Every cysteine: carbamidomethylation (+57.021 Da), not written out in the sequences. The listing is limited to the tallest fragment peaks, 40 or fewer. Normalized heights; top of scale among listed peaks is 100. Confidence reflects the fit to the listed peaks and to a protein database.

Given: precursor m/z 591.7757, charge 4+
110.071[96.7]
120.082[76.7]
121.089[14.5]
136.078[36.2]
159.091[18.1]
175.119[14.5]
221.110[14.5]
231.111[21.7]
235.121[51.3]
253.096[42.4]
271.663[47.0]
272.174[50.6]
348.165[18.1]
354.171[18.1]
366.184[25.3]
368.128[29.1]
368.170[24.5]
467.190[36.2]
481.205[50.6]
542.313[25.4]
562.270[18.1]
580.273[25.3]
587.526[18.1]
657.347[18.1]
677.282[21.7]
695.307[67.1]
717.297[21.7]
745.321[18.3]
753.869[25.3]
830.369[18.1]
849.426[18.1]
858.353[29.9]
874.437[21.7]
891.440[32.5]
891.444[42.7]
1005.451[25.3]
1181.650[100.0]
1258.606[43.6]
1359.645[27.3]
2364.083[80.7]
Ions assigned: 175.119 = y(1) +R, 272.174 = y(2) +P, 542.313 = y(4) +NR, 271.663 = y(4)^2+, 657.347 = y(5) +D, 891.444 = y(7) +PH, 1258.606 = y(10) +TEH, 1359.645 = y(11) +T, 753.869 = y(12)^2+ +F, 366.184 = b(3) +LDH, 481.205 = b(4) +D, 580.273 = b(5) +V, 695.307 = b(6) +D, 858.353 = b(7) +Y, 1005.451 = b(8) +F, 874.437 = y(7)-NH3, 348.165 = b(3)-H2O, 562.270 = b(5)-H2O, 677.282 = b(6)-H2O, 830.369 = a(7), 587.526 = p-NH3^4+, 2364.083 = p, 235.121 = HP internal, 253.096 = DH internal, 467.190 = DHDV internal, 110.071 = Imm-H, 120.082 = Imm-F, 136.078 = Imm-Y
Sequence: LDHDVDYFTTEHPHDNRPR
Posterior probability: 0.99
Modifications: none | Molecular formula: C102H146N32O34 | Precursor mass error: +2.4 ppm | Matched intensity: 76% | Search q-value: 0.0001 | Residues the ladder does not order: L1-H3, T10-H12, P13-H14, N16-R17

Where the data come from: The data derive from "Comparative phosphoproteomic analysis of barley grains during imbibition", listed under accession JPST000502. Conditions of this sample: organism: Hordeum vulgare; strain: Golden Promise; material: embryo; extract: phosphopeptide enrichment (HAMMOC, titania). Protease: trypsin. Mass spectrometer used: TripleTOF 5600.